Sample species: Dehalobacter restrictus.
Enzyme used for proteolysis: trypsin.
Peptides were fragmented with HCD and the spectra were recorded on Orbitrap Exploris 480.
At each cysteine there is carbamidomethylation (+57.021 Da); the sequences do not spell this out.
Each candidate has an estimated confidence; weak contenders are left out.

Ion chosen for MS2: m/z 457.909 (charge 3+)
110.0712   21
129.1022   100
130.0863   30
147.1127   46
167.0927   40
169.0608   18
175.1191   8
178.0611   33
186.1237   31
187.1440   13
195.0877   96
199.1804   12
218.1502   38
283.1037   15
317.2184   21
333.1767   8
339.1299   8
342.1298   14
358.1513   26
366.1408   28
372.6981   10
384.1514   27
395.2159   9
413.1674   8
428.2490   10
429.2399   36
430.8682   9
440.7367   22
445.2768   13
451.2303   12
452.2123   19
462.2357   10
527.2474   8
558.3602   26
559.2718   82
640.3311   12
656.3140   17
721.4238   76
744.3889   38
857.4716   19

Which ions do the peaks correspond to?
129.1022,y1-H2O
559.2718,y5
147.1127,y1
167.0927,y3²⁺
218.1502,y2
744.3889,y7
429.2399,y8²⁺
130.0863,y1-NH3
384.1514,b4-H2O
857.4716,y8
169.0608,b2-H2O
283.1037,b3-H2O
342.1298,internal PED
372.6981,y7²⁺
413.1674,internal PEDA
333.1767,y3

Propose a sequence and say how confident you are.
EGNTIIGKPEDAK - firm, 99%

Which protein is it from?
Diaminopimelate decarboxylase (lysA, A0A857DGJ6), residues 149 to 161.

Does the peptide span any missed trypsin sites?
No missed cleavages.

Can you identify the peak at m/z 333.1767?
m/z 333.1767, ion y3, the last 3 residues (DAK), charge 1+.

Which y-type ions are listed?
y1, y2, y3, y5, y7 and y8.